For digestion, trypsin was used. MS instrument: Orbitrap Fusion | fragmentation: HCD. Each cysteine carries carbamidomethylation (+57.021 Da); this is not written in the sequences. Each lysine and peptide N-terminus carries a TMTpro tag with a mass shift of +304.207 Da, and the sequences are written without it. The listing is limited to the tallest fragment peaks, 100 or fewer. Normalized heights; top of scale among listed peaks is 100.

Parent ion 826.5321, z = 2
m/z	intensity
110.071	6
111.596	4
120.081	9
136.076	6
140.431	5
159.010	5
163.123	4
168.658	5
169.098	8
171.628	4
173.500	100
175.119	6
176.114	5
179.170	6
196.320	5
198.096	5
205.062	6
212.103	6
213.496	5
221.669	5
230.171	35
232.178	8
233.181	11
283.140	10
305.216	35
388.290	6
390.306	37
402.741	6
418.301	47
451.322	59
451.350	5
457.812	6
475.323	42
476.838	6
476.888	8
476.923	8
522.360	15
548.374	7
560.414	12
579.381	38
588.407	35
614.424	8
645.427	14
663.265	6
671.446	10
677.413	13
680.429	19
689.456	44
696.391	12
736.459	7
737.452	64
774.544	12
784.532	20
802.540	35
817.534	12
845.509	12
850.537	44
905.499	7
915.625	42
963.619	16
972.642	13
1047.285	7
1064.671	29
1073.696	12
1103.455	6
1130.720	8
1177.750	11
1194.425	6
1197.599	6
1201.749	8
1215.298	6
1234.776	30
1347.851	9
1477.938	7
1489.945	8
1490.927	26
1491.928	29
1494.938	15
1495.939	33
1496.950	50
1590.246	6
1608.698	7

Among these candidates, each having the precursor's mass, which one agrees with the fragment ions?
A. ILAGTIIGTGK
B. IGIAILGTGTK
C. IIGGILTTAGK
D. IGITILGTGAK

D fits best. b and y ions with a match: 4 for A, 8 for B, 11 for C and 20 for D.

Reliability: almost certain
Fragment annotation: tag ion 305.216; a1 390.306; b1 418.301; y1 451.322; b2 475.323; y2 522.360; a3 560.414; y3 579.381; b3 588.407; b4-H2O 671.446; y4 680.429; b4 689.456; y5 737.452; a5 774.544; b5-H2O 784.532; b5 802.540; precursor-H2O++ 817.534; y6 850.537; b6 915.625; y7 963.619; b7 972.642; y8 1064.671; b8 1073.696; b9 1130.720; y9 1177.750; b10 1201.749; y10 1234.776